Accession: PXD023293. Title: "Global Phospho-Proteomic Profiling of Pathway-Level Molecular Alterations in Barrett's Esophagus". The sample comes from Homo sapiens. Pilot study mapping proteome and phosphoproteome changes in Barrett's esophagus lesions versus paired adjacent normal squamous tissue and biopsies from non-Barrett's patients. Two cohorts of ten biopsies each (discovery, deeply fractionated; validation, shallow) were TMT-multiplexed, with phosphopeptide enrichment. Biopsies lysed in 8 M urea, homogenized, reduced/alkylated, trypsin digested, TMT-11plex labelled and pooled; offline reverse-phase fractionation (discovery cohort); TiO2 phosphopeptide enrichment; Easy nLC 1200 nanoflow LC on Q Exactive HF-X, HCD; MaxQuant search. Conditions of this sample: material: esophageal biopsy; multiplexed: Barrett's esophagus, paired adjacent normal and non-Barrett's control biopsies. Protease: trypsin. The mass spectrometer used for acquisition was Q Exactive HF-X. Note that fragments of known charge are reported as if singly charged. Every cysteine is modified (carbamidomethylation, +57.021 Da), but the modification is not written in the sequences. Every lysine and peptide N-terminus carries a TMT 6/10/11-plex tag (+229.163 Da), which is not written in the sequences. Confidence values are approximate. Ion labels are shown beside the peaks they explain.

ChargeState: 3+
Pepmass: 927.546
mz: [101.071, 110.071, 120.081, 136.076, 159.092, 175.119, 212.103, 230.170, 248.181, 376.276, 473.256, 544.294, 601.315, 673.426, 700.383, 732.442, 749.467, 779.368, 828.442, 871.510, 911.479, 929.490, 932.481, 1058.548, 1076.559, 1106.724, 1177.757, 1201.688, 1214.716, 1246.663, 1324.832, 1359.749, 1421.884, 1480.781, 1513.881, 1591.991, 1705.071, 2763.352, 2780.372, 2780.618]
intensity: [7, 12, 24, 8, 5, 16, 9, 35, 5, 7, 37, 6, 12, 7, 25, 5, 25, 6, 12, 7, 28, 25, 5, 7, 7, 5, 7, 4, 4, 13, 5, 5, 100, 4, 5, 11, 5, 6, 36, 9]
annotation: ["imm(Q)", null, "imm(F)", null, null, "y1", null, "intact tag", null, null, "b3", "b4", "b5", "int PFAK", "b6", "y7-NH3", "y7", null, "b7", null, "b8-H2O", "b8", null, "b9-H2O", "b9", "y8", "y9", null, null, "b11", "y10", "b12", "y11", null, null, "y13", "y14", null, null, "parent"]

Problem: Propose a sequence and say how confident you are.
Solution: GAN[Deamidated]AGVQTFLGIPFAKPPLGPLR
Chance of being right: 95%
Other possibilities: none

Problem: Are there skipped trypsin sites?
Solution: None.

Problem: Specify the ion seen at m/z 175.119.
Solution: m/z 175.119 is identified as y1, representing the last residue (R), charge 1+.